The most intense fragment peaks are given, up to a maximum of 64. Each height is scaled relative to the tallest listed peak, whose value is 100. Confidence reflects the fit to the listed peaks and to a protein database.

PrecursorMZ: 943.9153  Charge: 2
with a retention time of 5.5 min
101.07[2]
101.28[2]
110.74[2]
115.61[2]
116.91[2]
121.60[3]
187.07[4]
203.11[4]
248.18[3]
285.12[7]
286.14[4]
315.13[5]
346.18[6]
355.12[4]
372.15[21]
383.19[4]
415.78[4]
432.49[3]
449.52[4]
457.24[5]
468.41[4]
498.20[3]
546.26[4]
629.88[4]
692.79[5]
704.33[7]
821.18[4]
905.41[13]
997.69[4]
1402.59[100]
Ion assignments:
346.18	y3+ +NGR
546.26	y5+ +AE
704.33	y7+ +GT
905.41	y9+ +NS
1402.59	y16+
187.07	b2+ +DA
315.13	b3+ +Q
372.15	b4+ +G
692.79	y16-H2O++
355.12	b4-NH3+
101.07	imm(Q)
Assignment: DAQGLPGGGGGDNSGTAENGR
Conf.: 0.90
Modifications: none | Molecular formula: C72H115N27O33 | Theoretical neutral mass: 1885.8151 Da | Mass error: +0.5 ppm | Bond coverage: 8 of 20 | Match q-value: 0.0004 | Observed mass: 1885.816 Da

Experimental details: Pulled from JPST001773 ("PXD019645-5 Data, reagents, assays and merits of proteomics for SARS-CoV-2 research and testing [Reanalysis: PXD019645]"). Cell lysate digested and fractionated offline (about 48 fractions); fractions analysed by LC-MS/MS on an Orbitrap Fusion Lumos, processed with MaxQuant. Cleavage enzyme: trypsin. Mass spectrometer: Orbitrap Fusion Lumos.